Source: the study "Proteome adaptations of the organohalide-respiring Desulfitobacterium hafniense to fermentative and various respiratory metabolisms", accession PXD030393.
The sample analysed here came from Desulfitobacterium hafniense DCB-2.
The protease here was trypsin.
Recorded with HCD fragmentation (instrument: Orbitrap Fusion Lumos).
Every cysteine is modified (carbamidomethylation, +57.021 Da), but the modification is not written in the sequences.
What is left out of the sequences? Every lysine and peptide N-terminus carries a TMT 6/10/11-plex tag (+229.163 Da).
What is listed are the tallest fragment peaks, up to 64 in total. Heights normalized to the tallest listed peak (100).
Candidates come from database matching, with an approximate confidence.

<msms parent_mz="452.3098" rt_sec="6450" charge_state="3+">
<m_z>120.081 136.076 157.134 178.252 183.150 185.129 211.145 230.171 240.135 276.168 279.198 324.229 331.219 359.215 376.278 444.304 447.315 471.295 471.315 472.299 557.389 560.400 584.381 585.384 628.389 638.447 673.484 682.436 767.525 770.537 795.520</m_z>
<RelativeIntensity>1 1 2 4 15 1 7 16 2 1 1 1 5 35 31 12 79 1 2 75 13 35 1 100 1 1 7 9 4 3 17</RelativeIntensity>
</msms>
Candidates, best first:
* ELIPLIAK	almost certain, 99%
Mods: only the fixed ones; Intensity explained: 97%; Observed mass: 1353.908 Da; Order not fixed by the main ion series: none
Peak annotations:
157.13 int(IA-CO)
183.15 int(IP-CO)
185.13 int(IA)
211.15 int(IP)
230.17 cleaved tag
324.23 int(LIP)
331.22 a1
359.22 b1
376.28 y1
444.30 a2
447.32 y2
472.30 b2
557.39 a3
560.40 y3
585.38 b3
673.48 y4
682.44 b4
767.53 a5
770.54 y5
795.52 b5